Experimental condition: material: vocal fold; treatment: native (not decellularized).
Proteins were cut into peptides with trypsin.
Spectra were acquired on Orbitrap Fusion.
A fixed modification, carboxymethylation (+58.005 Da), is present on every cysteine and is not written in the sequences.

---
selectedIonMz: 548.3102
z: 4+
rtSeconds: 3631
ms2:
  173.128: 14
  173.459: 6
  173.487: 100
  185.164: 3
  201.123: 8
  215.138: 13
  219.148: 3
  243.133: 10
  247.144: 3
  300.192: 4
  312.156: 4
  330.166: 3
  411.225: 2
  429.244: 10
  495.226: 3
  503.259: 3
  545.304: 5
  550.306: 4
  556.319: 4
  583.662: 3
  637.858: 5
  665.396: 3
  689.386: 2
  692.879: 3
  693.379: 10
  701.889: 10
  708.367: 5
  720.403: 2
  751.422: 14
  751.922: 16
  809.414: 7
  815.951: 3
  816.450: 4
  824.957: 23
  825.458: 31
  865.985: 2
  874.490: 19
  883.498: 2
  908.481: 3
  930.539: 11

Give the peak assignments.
{"429.244": "y4", "720.403": "y6 +YK", "930.539": "y8 +PI", "637.858": "y11 2+ +TDK", "701.889": "y12 2+ +Q", "751.422": "y13 2+ +V", "824.957": "y14 2+ +F", "550.306": "y14 3+", "874.490": "y15 2+ +V", "243.133": "b2 +IE", "330.166": "b3 +S", "689.386": "b6 +LVF", "692.879": "y12-H2O 2+", "693.379": "y12-NH3 2+", "815.951": "y14-H2O 2+", "865.985": "y15-NH3 2+", "312.156": "b3-H2O", "215.138": "a2", "300.192": "internal SLV", "751.922": "y13 2+ M+1", "816.450": "y14-H2O 2+ M+1", "825.458": "y14 2+ M+1"}

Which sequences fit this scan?
IESLVFVQTDKPIYKPGQK - 0.99

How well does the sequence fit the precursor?
Compared with the calculated m/z (548.3097), the error amounts to +1.0 ppm.

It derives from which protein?
PZP alpha-2-macroglobulin like (PZP, A0A8D0PV72), residues 158 to 176 (not unique: other genes encoding it, 41).

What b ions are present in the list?
b2, b3 and b6.

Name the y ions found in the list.
y4, y6, y8, y11, y12, y13, y14 and y15.